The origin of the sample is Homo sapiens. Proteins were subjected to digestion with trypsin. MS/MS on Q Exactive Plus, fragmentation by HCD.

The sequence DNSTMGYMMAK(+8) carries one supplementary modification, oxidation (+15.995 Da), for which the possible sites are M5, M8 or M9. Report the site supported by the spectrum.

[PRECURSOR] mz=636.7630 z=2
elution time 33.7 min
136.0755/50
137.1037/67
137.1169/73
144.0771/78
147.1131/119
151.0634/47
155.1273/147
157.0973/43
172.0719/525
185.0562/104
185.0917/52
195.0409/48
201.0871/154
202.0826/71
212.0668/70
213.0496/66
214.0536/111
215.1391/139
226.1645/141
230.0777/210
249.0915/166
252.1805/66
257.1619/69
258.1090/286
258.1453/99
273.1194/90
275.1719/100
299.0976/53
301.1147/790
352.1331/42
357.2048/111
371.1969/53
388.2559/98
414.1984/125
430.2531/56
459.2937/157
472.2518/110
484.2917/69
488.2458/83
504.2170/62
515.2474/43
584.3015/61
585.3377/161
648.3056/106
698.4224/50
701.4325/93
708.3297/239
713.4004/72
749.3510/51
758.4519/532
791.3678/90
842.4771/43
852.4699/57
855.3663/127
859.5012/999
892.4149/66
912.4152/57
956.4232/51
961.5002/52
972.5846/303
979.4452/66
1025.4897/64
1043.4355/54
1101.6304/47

Evidence: y4 at 488.2458 and y6 at 708.3297. Fits M5. Does not fit M8. The evidence from y3 at 357.2048, y4 at 488.2458 and y6 at 708.3297 fits M5 and not M9. The site is M5, and the peptide is written DNSTM(ox)GYMMAK(+8).

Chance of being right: 99%
Peak assignments:
155.1273 y1
226.1645 y2
357.2048 y3
488.2458 y4
708.3297 y6
855.3663 y7
956.4232 y8
230.0777 b2
137.1169 y1-H2O
791.3678 y7-CH4SO
892.4149 y8-CH4SO
979.4452 y9-CH4SO
212.0668 b2-H2O
213.0496 b2-NH3
299.0976 b3-H2O
202.0826 a2
136.0755 imm. Y